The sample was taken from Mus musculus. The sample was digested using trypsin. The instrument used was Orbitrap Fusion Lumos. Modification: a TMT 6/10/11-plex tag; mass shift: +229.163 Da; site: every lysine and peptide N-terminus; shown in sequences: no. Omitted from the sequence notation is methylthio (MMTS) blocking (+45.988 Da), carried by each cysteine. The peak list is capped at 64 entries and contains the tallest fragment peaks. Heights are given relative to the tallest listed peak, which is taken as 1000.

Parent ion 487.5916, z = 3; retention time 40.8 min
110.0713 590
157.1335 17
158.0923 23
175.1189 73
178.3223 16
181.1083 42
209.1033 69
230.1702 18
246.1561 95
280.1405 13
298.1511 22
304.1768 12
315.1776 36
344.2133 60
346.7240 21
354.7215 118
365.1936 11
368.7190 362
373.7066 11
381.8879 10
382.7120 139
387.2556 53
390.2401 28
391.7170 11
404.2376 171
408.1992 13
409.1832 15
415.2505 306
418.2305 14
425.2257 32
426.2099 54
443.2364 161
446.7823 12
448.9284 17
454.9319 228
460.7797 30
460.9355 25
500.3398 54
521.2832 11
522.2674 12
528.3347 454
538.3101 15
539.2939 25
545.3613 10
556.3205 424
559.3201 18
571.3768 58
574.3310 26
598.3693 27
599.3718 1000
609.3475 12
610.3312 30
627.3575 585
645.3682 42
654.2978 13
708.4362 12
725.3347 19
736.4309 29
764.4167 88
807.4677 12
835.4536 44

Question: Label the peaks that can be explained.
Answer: y1 +R = 175.1189, y2 +A = 246.1561, y5 +LQS(+79.97) = 654.2978, y6 +A = 725.3347, b1 +N = 344.2133, b2 +A = 415.2505, b3 +L = 528.3347, b4 +A = 599.3718, b5 +H = 736.4309, b5^2 = 368.7190, b6 +A = 807.4677, b6^2 = 404.2376, b7^2 +L = 460.7797, y1-17 = 158.0923, y3-98 = 315.1776, y4-98 = 443.2364, y5-98 = 556.3205, y6-98 = 627.3575, y7-98 = 764.4167, y7-98^2 = 382.7120, y8-98 = 835.4536, y8-98^2 = 418.2305, b9-98^2 = 559.3201, a2 = 387.2556, a3 = 500.3398, a4 = 571.3768, a5 = 708.4362, precursor-98^3 = 454.9319, internal-AH-28 = 181.1083, internal-AH = 209.1033, internal-AHA = 280.1405, immonium H = 110.0713, intact tag = 230.1702

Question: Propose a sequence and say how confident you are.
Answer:
- NALAHALQS(+79.97)AR (prob. 99%)

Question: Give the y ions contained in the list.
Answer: y1, y2, y5 and y6.

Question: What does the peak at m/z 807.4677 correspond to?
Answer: The signal at m/z 807.4677 corresponds to b6, namely the first 6 residues (NALAHA), charge 1+.